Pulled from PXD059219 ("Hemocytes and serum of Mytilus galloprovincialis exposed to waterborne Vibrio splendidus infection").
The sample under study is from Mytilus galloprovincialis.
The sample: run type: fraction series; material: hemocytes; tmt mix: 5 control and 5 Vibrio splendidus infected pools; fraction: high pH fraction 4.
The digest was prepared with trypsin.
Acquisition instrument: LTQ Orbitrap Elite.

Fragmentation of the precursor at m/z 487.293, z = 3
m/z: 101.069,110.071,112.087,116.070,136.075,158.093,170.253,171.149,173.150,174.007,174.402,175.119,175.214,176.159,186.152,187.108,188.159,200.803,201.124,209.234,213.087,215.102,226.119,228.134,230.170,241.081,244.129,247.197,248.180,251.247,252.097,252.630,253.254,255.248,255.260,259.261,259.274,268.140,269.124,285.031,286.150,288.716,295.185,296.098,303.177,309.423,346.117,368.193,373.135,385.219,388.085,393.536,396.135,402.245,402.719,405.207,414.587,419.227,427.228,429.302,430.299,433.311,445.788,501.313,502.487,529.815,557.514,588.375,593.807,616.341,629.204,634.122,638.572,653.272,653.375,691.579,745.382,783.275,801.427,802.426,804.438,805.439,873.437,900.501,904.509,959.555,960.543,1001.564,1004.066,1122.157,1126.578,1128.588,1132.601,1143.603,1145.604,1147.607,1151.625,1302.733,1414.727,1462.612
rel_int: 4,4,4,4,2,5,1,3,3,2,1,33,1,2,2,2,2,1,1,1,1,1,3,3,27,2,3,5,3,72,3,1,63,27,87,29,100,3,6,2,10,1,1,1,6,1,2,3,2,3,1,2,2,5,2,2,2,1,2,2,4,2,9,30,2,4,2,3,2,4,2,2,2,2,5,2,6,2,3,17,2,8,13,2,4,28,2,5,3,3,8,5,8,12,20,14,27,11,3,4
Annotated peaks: [(175.119, "y1"), (303.177, "y2"), (402.245, "y3"), (501.313, "y4"), (616.341, "y5"), (745.382, "y6"), (873.437, "y7"), (959.555, "b4"), (529.815, "b5^2+"), (158.093, "y1-NH3"), (286.150, "y2-NH3"), (385.219, "y3-NH3"), (101.069, "immonium Q"), (112.087, "immonium R-NH3"), (230.170, "tag ion")]
Interpretation: (+229.16)-K(+229.16)QEDVVQR [99%]
Mods: a TMT 6/10/11-plex tag on the N-terminus and a TMT 6/10/11-plex tag on K1 | Elemental formula: C57[13C]8H112N16[15N]2O19 | Calculated mass: 1458.8560 Da | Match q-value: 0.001 | Source protein: Spectrin alpha (MGAL_10B045158, A0A8B6D810) | Observed mass: 1458.857 Da | Order taken from the database: none